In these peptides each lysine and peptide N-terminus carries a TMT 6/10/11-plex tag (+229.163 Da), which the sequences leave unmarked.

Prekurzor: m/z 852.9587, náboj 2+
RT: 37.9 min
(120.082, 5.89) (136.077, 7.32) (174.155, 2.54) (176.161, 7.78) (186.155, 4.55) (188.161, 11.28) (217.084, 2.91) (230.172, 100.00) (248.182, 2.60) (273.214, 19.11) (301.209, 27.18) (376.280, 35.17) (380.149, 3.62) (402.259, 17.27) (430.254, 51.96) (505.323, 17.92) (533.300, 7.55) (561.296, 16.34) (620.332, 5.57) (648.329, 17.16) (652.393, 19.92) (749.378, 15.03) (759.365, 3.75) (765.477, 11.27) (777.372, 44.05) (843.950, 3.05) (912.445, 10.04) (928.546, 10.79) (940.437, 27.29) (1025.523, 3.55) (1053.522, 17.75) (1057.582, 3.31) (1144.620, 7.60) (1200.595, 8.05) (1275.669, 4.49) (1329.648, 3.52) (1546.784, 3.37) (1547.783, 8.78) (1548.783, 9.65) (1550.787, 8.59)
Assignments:
376.280: y_1
505.323: y_2
652.393: y_3
765.477: y_4
928.546: y_5
1057.582: y_6
1144.620: y_7
1275.669: y_8
301.209: b_1
430.254: b_2
561.296: b_3
648.329: b_4
777.372: b_5
940.437: b_6
1053.522: b_7
1200.595: b_8
1329.648: b_9
759.365: b_5-H2O
273.214: a_1
402.259: a_2
533.300: a_3
620.332: a_4
749.378: a_5
912.445: a_6
1025.523: a_7
843.950: parent-H2O 2+
217.084: int(SE)
380.149: int(SEY)
120.082: imm(F)
136.077: imm(Y)
230.172: tag ion
Candidate: AEMSEYLFEK
Certainty: 99%
PTMs: only the fixed ones; Calculated monoisotopic mass: 1703.8846 Da; Precursor mass error: +10.7 ppm; Precursor neutral mass: 1703.903 Da; Residues the ladder does not order: none

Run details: The peptides result from digestion with trypsin. Spectra were acquired by HCD fragmentation.